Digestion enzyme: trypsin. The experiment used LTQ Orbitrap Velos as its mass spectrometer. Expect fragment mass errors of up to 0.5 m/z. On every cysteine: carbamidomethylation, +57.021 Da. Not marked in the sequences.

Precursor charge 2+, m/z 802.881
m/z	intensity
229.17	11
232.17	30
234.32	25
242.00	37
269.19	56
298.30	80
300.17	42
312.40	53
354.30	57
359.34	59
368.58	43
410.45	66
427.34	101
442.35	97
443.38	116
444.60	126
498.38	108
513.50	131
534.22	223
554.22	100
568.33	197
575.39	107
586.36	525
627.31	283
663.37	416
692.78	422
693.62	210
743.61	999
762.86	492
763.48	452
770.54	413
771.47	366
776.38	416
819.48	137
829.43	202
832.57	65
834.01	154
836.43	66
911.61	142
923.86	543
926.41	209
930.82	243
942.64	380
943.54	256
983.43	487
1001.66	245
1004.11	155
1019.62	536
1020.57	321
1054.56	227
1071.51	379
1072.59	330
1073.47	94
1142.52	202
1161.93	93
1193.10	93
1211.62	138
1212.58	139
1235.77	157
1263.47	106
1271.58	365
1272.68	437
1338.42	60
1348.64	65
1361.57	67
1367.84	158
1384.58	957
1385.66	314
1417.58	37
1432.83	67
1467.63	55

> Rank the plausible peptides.
1) EVEDLDQLEAEITT: very high, 99%

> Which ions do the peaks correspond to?
229.17: b2
534.22: y5
568.33: b5-H2O
586.36: b5
663.37: y6
776.38: y7
829.43: b7
942.64: b8
943.54: b8+i
1001.66: y9-H2O
1019.62: y9
1020.57: y9+i
1054.56: b9-NH3
1071.51: b9
1142.52: b10
1271.58: b11
1384.58: b12
1385.66: b12+i
1467.63: b13-H2O

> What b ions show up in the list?
b2, b5, b7, b8, b9, b10, b11 and b12.

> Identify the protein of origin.
Cytoplasmic dynein 2 intermediate chain 2 (Dync2i2, Q5U4F6), residues 524 to 537.

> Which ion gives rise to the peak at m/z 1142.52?
At m/z 1142.52: b10, corresponding to the first 10 residues (EVEDLDQLEA), charge 1+.

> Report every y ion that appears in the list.
y5, y6, y7 and y9.